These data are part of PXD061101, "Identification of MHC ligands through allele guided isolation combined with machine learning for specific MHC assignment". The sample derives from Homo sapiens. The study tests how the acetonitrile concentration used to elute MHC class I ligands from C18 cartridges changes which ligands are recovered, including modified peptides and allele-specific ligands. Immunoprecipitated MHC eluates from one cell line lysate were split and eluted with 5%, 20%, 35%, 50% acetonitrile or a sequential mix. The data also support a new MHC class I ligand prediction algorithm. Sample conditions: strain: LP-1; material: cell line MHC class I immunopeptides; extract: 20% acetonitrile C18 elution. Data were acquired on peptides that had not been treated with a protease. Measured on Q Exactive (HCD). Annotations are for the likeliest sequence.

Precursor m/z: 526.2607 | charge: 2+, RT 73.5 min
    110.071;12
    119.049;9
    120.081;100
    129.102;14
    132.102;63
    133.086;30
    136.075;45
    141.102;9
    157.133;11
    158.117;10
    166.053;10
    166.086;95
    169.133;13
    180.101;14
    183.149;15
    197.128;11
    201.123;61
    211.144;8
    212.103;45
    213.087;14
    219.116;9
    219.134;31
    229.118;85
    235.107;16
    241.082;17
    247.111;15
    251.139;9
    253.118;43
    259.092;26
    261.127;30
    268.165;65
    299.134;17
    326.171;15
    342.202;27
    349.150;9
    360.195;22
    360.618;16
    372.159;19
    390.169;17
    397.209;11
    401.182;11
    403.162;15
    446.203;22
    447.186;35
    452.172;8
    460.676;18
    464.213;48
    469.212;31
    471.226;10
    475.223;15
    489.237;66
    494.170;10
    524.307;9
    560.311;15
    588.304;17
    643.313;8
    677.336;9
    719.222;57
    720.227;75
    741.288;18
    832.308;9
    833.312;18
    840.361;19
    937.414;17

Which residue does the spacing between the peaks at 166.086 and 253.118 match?
The gap comes to 87.032. The residue that fits is serine (S), residue mass 87.032.

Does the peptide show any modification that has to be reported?
Yes, the peptide is modified: oxidation on M4.

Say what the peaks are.
y1 +F (166.086); y2 +S (253.118); y4 +PN (464.213); b2 +VE (229.118); b3 +I (342.202); b4 +M(+15.99) (489.237); b5 +V (588.304); y2-H2O (235.107); y3-H2O (349.150); y4-H2O (446.203); y4-NH3 (447.186); b4-H2O (471.226); b5-CH4SO (524.307); a2 (201.123); a5 (560.311); int PNS (299.134); int IM(+15.99)V (360.195); int EIM(+15.99)-H2O (372.159); int EIM(+15.99) (390.169); immonium F (120.081)

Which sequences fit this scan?
VEIM(+15.99)VPNSF (confidence 99%)